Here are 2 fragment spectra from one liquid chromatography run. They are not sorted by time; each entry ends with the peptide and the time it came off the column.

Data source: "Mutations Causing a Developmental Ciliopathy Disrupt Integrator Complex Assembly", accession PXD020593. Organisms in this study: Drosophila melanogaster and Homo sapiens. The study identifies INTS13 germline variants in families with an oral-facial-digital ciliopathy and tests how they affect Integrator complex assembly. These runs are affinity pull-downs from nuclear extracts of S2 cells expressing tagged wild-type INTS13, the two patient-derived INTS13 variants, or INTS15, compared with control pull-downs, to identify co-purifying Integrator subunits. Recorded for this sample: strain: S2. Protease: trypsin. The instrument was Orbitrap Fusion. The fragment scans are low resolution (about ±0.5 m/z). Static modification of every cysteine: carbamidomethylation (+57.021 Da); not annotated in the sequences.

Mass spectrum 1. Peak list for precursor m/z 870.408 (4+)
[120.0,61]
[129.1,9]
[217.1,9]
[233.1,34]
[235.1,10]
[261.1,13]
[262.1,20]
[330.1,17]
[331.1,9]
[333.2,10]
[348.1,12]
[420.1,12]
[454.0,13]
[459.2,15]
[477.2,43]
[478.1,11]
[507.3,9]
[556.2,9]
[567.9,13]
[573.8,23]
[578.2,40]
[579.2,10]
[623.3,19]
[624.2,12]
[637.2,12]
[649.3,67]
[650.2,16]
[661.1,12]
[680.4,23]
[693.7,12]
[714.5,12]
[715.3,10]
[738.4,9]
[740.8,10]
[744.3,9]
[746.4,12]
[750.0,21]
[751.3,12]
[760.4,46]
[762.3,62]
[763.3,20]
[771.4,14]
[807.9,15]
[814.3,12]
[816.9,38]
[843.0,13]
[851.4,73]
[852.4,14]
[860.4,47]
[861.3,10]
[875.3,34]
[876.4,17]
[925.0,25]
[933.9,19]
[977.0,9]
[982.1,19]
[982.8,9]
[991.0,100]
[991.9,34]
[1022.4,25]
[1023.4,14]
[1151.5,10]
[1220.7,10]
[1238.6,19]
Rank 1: PSHTVDAHTAEVNCLSFNPYSEFILATGSADK [secure, 99%]
Labelled peaks:
  262.1 y2
  333.2 y3
  420.1 y4
  477.2 y5
  578.2 y6
  649.3 y7
  762.3 y8
  875.3 y9
  1022.4 y10
  1151.5 y11
  1238.6 y12
  750.0 y14(2+)
  637.2 b6
  680.4 b13(2+)
  760.4 b14(2+)
  816.9 b15(2+)
  860.4 b16(2+)
  933.9 b17(2+)
  991.0 b18(2+)
  459.2 y5-18
  744.3 y8-18
  851.4 b16-18(2+)
  982.1 b18-18(2+)
  573.8 b11(2+) or b16(3+)
  120.0 imm. F
  478.1 y5 13C
  579.2 y6 13C
  650.2 y7 13C
  763.3 y8 13C
  876.4 y9 13C
  1023.4 y10 13C
Eluted at 29.2 min

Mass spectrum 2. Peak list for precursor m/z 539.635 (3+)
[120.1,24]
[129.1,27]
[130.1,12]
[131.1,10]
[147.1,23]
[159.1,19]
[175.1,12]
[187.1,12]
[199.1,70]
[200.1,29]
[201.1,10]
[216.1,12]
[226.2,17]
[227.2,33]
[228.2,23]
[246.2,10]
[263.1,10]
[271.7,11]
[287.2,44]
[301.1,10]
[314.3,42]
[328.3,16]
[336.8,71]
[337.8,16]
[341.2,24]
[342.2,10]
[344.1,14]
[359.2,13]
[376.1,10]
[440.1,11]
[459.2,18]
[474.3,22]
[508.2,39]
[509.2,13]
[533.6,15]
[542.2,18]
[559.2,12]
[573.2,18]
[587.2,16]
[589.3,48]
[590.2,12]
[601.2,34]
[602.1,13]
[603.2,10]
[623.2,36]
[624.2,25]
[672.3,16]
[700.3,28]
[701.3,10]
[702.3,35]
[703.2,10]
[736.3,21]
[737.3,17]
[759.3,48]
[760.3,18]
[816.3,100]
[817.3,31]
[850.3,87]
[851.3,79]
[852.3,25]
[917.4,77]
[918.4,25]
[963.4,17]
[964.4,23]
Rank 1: PKDFLVTGGLDDLVK [secure, 99%]
Labelled peaks:
  147.1 y1
  246.2 y2
  359.2 y3
  474.3 y4
  589.3 y5
  702.3 y6
  759.3 y7
  816.3 y8
  917.4 y9
  459.2 y9(2+)
  226.2 b2
  601.2 b5
  301.1 b5(2+)
  700.3 b6
  736.3 b14(2+)
  573.2 a5
  672.3 a6
  341.2 y3-18 or b3
  533.6 precursor-18(3+)
  120.1 imm. F
  590.2 y5 13C
  602.1 b5 13C
  701.3 b6 13C
  703.2 y6 13C
  817.3 y8 13C
  918.4 y9 13C
Eluted at 26.7 min